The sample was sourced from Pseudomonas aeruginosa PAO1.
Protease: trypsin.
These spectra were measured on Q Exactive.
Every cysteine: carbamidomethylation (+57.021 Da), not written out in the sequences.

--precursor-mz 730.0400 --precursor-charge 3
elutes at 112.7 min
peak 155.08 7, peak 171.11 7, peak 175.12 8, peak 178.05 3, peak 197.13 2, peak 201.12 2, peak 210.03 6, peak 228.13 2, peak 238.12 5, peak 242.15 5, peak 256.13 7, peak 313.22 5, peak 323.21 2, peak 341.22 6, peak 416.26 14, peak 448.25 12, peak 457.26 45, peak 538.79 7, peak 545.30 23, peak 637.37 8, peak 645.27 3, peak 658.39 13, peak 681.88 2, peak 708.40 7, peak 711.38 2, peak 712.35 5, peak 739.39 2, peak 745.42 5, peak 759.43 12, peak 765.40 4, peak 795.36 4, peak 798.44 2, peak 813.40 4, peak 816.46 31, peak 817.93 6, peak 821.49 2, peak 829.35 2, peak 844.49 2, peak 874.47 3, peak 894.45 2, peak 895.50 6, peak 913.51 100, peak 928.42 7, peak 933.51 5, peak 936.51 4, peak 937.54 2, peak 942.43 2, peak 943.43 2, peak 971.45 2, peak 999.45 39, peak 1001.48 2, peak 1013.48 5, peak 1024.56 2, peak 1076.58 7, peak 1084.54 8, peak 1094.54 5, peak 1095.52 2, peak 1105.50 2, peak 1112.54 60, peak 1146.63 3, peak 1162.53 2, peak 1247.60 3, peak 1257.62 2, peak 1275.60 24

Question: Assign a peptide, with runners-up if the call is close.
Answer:
  VAFAGEHTDALYPGTIEGALR 0.98

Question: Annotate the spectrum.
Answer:
913.51: y9
1112.54: b11
457.26: y9^2
999.45: b10
816.46: y8
1275.60: b12
545.30: y5
416.26: y4
658.39: y6
448.25: y9-H2O^2
759.43: y7
175.12: y1
1084.54: a11
1076.58: y10
256.13: internal PGT
538.79: y10^2
928.42: b9
171.11: b2
155.08: internal PG
895.50: y9-H2O
242.15: internal GAL
238.12: internal PGT-H2O
1094.54: b11-H2O
813.40: b8
971.45: a10

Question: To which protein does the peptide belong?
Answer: Tryptophan 2-monooxygenase (PA0421, Q9I692), residues 423 to 443.

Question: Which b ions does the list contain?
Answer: b2, b8, b9, b10, b11 and b12.

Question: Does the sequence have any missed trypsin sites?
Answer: It has none.

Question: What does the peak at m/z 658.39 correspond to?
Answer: m/z 658.39 = y6; the last 6 residues (IEGALR), charge 1+.